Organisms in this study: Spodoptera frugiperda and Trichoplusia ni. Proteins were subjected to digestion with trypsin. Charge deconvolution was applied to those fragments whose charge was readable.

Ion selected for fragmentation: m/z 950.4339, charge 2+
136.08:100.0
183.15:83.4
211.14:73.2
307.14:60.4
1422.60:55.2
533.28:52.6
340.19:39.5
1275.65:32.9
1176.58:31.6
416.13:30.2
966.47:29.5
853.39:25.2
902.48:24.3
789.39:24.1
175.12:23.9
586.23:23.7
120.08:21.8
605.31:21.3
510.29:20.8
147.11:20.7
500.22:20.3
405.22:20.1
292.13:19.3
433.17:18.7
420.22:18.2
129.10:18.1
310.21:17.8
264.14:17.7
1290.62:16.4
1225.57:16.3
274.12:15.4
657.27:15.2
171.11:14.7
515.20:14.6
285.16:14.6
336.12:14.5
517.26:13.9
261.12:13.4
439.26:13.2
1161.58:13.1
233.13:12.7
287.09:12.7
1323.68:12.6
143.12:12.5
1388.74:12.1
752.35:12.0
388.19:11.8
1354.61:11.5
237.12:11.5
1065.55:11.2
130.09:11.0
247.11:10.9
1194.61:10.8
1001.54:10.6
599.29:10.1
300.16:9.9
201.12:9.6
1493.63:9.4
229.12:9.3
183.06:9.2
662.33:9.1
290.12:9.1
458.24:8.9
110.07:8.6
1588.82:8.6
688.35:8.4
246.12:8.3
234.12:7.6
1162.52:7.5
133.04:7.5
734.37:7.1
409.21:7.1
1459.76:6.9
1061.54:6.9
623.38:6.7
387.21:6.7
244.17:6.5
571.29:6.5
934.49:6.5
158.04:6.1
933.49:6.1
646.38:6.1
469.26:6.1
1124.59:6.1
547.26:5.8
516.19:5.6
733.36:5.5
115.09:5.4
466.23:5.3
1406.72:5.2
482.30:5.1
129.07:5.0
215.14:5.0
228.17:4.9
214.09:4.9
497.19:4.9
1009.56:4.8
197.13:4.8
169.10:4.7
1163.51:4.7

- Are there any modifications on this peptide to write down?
  Yes, modified as follows: carbamidomethylation on C7, oxidation on M11 and carbamidomethylation on C15.

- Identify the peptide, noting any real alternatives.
  GDYPLEC(+57.02)VLTM(+15.99)ANIC(+57.02)K
Conf.: 0.99
Alternative assignments: none

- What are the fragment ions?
  147.11 -> y1; 307.14 -> y2; 605.31 -> y5; 752.35 -> y6; 853.39 -> y7; 966.47 -> y8; 1065.55 -> y9; 1225.57 -> y10; 1354.61 -> y11; 336.12 -> b3; 433.17 -> b4; 129.10 -> y1-H2O; 130.09 -> y1-NH3; 290.12 -> y2-NH3; 688.35 -> y6-CH4SO; 789.39 -> y7-CH4SO; 902.48 -> y8-CH4SO; 1001.54 -> y9-CH4SO; 1161.58 -> y10-CH4SO; 1290.62 -> y11-CH4SO; 340.19 -> int PLE; 500.22 -> int PLEC(+57.02); 133.04 -> immonium C(cam); 136.08 -> immonium Y

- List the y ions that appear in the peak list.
  y1, y2, y5, y6, y7, y8, y9, y10 and y11.

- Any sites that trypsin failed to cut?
  Zero.

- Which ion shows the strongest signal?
  It is immonium Y at m/z 136.08: the immonium ion of tyrosine.